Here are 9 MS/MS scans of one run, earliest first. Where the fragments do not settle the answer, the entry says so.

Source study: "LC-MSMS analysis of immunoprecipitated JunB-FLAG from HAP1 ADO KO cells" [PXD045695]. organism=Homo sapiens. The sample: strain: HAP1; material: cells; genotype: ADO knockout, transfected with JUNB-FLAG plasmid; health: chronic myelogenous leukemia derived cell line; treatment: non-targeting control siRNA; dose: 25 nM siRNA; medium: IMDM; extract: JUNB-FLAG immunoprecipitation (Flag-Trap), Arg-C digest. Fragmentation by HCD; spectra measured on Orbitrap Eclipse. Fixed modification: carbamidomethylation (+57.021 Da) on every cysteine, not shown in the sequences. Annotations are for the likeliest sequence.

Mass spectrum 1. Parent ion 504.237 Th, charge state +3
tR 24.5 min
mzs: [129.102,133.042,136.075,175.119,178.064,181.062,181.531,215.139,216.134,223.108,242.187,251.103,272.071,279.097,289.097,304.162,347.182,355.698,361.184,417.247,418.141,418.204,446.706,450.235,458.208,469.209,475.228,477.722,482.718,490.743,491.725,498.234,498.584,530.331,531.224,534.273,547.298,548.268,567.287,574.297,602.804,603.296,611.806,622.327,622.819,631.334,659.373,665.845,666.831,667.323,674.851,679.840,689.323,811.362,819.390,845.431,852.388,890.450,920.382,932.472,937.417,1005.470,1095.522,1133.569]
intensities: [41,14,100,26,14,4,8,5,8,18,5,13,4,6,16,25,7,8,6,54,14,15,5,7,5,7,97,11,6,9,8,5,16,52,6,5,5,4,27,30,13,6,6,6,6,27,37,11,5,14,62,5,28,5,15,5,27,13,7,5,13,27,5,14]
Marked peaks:
175.119	y1
304.162	y2
361.184	y3
418.204	y4
475.228	y5
574.297	y6
689.323	y7
852.388	y8
490.743	y9 2+
611.806	y11 2+
289.097	b2
418.141	b3
531.224	b4
937.417	b7
469.209	b7 2+
602.804	y11-H2O 2+
603.296	y11-NH3 2+
666.831	y12-H2O 2+
667.323	y12-NH3 2+
272.071	b2-NH3
920.382	b7-NH3
133.042	a1
498.234	precursor-H2O 3+
242.187	int. LK
279.097	int. YD
136.075	Imm-Y
Matches:
* CQELKYDVGGGER | confident
Chemical formula: C62H99N19O23S | Intensity explained: 47% | Backbone bonds with an ion: 11 of 12 | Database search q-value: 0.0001
Apparently also in the isolation window: YSKKDACELIER [z=3] - b2 251.103, y3 417.247, y4 530.331, y5 659.373, y8 1005.470, b9 1095.522, y9 1133.569

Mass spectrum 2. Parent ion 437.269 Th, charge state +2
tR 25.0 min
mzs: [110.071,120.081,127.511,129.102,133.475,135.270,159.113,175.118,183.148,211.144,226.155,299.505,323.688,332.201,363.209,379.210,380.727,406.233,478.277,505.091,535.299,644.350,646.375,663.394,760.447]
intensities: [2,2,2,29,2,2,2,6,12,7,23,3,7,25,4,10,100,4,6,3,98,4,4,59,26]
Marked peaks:
175.118	y1
379.210	y3
478.277	y4
535.299	y5
663.394	y6
332.201	y6 2+
760.447	y7
380.727	y7 2+
211.144	b2
323.688	y6-NH3 2+
183.148	a2
226.155	int. PK
120.081	Imm-F
Matches:
* LPKGVGFR | confident
Chemical formula: C41H68N12O9 | Intensity explained: 86% | Backbone bonds with an ion: 6 of 7 | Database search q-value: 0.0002

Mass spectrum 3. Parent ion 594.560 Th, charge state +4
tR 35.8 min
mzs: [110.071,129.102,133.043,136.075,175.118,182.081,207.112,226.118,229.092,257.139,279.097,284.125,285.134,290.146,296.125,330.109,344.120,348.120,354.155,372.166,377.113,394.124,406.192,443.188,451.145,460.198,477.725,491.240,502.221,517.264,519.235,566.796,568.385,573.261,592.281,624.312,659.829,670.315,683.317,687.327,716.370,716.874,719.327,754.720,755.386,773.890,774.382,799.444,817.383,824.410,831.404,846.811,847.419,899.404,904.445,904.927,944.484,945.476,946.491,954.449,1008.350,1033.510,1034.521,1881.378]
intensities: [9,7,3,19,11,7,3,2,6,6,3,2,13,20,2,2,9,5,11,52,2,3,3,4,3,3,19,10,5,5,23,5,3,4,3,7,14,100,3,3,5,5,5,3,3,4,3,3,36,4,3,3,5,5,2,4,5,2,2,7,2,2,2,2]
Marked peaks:
175.118	y1
719.327	y5
847.419	y6
946.491	y7
1033.510	y8
517.264	y8 2+
566.796	y9 2+
624.312	y10 2+
659.829	y11 2+
716.370	y12 2+
773.890	y13 2+
824.410	y14 2+
754.720	y19 3+
568.385	b5
944.484	b8
133.043	Imm-C(cam)
716.874	y12 2+ isotope
1034.521	y8 isotope
Matches:
* INKLVCTDIADVSVKQCQQR | fairly confident
Chemical formula: C98H171N31O33S2 | Intensity explained: 17% | Backbone bonds with an ion: 13 of 19 | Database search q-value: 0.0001
Apparently also in the isolation window: SFHFPAPDDR [z=2] - y2 290.146, b3 372.166, b4 519.235, y5 573.261, y6 670.315, b6 687.327, y7 817.383, b8 899.404, y8 954.449

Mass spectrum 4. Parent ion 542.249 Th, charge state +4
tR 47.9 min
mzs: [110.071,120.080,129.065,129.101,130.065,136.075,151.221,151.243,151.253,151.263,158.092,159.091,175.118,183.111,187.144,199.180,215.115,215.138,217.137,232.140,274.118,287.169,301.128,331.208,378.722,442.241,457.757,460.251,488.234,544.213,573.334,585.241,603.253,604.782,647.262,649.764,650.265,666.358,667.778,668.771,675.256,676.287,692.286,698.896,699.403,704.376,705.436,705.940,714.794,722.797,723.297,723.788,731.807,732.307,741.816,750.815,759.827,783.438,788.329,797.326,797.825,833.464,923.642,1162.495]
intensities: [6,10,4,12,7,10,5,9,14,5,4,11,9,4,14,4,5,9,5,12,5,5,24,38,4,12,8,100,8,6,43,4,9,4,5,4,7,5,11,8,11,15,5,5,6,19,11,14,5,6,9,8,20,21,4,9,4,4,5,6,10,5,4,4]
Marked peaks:
175.118	y1
232.140	y2
331.208	y3
460.251	y4
573.334	y5
287.169	y5 2+
704.376	y6
301.128	b2
544.213	b4
675.256	b5
603.253	b9 2+
667.778	b10 2+
731.807	b11 2+
797.326	b12 2+
158.092	y1-NH3
215.115	y2-NH3
442.241	y4-H2O
722.797	b11-H2O 2+
723.297	b11-NH3 2+
647.262	a5
274.118	int. SW
110.071	Imm-H
136.075	Imm-Y
159.091	Imm-W
732.307	b11 2+ isotope
797.825	b12 2+ isotope
Matches:
* YHNEMKSWEEQMIEVGR | confident
Chemical formula: C93H140N26O30S2 | Intensity explained: 61% | Backbone bonds with an ion: 11 of 16 | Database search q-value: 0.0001

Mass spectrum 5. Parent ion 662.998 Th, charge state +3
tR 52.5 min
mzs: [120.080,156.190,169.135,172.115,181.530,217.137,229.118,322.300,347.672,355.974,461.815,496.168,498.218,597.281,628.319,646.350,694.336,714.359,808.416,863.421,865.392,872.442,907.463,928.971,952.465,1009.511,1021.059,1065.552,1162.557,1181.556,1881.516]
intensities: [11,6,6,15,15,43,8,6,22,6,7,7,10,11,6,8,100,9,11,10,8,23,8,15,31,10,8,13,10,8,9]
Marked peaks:
498.218	y3
597.281	y4
694.336	y5
347.672	y5 2+
1009.511	y8
229.118	b2
865.392	b7
1162.557	b10-H2O
120.080	Imm-F
Matches:
* LDFSCNKITTIPVCYR | fairly confident
Chemical formula: C87H139N23O26S2 | Intensity explained: 41% | Backbone bonds with an ion: 6 of 15 | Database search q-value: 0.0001

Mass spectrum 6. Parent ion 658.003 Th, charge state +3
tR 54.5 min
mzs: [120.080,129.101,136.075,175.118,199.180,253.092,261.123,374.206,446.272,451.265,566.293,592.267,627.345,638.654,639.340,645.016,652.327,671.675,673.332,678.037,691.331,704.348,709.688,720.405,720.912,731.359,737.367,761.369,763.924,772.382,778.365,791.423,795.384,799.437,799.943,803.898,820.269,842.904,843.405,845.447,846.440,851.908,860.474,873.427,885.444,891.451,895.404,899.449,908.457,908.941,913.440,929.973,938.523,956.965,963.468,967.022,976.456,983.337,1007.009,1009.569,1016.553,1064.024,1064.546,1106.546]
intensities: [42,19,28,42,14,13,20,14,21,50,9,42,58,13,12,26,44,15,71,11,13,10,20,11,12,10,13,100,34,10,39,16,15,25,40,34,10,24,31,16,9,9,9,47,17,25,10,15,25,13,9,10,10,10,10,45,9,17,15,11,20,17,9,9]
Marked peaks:
175.118	y1
451.265	y3
566.293	y4
673.332	y10 2+
851.908	y13 2+
908.457	y14 2+
627.345	b5
845.447	b7
639.340	b10 2+
761.369	b12 2+
842.904	b13 2+
899.449	b14 2+
963.468	y7-NH3
843.405	y13-NH3 2+
652.327	precursor-NH3 3+
120.080	Imm-F
136.075	Imm-Y
Matches:
* RLLEDAFFREEDYIR | confident
Chemical formula: C89H134N24O27 | Intensity explained: 41% | Backbone bonds with an ion: 9 of 14 | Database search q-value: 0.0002
Apparently also in the isolation window: DSSTCPGDYVLSVSENSR [z=3] - y5 592.267, y7 778.365, y8 891.451, b9 983.337

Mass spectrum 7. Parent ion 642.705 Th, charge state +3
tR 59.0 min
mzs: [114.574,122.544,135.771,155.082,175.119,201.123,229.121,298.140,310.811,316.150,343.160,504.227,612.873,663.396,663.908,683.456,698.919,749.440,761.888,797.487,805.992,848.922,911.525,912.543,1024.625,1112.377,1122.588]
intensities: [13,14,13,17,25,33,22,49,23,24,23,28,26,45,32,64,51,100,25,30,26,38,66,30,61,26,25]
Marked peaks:
175.119	y1
683.456	y6
1024.625	y9
612.873	y11 2+
663.396	y12 2+
698.919	y13 2+
749.440	y14 2+
805.992	y15 2+
316.150	b3
298.140	b3-H2O
201.123	int. SI
Matches:
* ESVLTATSILNNPIVKAR | confident
Chemical formula: C84H148N24O27 | Intensity explained: 54% | Backbone bonds with an ion: 8 of 17 | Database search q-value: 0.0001

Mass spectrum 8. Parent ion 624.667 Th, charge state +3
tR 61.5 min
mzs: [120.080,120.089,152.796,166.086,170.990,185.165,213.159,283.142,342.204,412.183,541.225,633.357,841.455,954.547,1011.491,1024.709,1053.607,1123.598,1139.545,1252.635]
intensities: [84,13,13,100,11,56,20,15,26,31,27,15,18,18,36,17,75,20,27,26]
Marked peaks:
166.086	y1
213.159	b2
342.204	b3
954.547	b8
1053.607	b9
185.165	a2
283.142	int. PNA
412.183	int. PNAE
541.225	int. PNAEE
120.080	Imm-F
Matches:
* LVELQNTRVPNAEEIF | fairly confident
Chemical formula: C83H134N22O27 | Intensity explained: 70% | Backbone bonds with an ion: 5 of 15 | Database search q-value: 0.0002

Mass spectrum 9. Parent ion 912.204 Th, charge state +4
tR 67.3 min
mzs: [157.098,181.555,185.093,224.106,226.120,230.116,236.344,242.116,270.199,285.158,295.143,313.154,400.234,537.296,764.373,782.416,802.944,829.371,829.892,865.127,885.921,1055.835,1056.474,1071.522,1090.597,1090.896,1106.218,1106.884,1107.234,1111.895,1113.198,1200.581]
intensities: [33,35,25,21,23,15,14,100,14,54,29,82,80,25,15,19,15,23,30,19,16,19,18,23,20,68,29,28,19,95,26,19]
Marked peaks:
400.234	y3
537.296	y4
1056.474	y8
829.371	y13 2+
885.921	y14 2+
1111.895	y28 3+
185.093	b2
242.116	b3
313.154	b4
224.106	b3-H2O
295.143	b4-H2O
157.098	a2
285.158	a4
226.120	int. PQ
230.116	int. TQ
Matches:
* SPGAPGPLTLKEVEELEQLTQQLMQDM[Oxidation]EHPQR | tentative
* SPGAPGPLTLKEVEELEQLTQQLM[Oxidation]QDMEHPQR | doubtful
The fragments leave the site open.